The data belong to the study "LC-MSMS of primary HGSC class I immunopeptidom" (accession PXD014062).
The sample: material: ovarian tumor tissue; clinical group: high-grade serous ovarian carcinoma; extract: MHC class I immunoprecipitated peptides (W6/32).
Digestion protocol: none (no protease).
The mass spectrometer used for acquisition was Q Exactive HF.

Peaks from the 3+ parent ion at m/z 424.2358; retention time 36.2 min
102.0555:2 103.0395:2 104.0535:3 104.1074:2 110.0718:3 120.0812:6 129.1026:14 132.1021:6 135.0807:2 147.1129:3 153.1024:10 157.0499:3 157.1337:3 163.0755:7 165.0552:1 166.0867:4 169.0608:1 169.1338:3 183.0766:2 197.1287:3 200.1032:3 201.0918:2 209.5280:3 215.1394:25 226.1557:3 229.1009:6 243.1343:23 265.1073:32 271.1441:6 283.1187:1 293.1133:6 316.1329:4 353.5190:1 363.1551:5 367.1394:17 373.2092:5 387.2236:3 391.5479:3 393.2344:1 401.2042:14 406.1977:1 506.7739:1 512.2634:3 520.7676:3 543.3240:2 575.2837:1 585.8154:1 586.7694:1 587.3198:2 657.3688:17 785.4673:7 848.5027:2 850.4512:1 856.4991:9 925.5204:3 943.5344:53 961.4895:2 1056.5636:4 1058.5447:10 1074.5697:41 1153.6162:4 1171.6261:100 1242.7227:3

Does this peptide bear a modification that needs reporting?
No.

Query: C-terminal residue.
The residue is leucine or isoleucine (L/I).

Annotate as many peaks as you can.
- 132.1021: y1
- 387.2236: y4
- 543.3240: y5
- 657.3688: y6
- 785.4673: y7
- 393.2344: y7(2+)
- 856.4991: y8
- 943.5344: y9
- 1074.5697: y10
- 1171.6261: y11
- 197.1287: b2
- 215.1394: y2-18
- 925.5204: y9-18
- 1056.5636: y10-18
- 1153.6162: y11-18
- 169.1338: a2
- 229.1009: internal PM
- 316.1329: internal PMS
- 104.0535: imm(M)

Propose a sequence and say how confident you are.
{"VPMSAKNRPGTL": 0.99}